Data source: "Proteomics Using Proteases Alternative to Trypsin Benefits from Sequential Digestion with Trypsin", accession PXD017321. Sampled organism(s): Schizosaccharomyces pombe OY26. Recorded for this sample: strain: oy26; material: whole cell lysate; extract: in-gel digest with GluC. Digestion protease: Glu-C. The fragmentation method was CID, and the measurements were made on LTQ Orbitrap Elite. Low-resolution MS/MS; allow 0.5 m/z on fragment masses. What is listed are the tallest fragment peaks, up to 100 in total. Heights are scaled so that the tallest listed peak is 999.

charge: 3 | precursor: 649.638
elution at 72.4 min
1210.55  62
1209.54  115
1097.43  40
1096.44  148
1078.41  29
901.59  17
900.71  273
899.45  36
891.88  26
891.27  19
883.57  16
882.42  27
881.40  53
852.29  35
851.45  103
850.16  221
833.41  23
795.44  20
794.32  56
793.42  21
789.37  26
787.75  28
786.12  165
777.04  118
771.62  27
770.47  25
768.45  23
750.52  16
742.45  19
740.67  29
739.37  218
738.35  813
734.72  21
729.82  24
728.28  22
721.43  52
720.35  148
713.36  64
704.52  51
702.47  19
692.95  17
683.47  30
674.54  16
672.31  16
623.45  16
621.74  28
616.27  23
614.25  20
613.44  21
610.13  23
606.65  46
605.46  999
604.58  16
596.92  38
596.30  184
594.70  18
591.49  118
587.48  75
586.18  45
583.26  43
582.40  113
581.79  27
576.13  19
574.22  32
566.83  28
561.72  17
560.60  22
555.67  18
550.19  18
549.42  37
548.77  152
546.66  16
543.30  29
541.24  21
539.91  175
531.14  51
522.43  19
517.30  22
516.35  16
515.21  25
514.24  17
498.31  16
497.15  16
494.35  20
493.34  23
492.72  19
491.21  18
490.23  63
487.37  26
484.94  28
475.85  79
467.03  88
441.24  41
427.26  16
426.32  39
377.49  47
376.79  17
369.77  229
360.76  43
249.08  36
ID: DHTLDPDSSQLPTYKTE
Assignment confidence: 99%
Modified residues: none; Calculated monoisotopic mass: 1945.8905 Da; Matched intensity: 70%; Source protein: Oxysterol-binding protein-like protein 1 (obp1, O94512); Neutral mass: 1945.892 Da; Order not fixed by the main ion series: D1-D5, P6-D7, P12-Y14
Peak labels: 249.08: y2; 369.77: y6(2+); 441.24: b8(2+); 490.23: y8(2+); 539.91: b10-H2O(2+); 548.77: b10(2+); 582.40: b5; 583.26: b5+i; 596.30: b11-H2O(2+); 605.46: b11(2+); 683.47: y12(2+); 720.35: y6-H2O; 738.35: y6; 739.37: y6+i; 777.04: b14-H2O(2+); 786.12: b14(2+); 794.32: b7; 795.44: b7+i; 833.41: y7-H2O; 850.16: b15(2+); 851.45: y7; 852.29: y7+i; 881.40: b8; 882.42: b8+i; 900.71: b16(2+); 1078.41: b10-H2O; 1096.44: b10; 1097.43: b10+i; 1209.54: b11; 1210.55: b11+i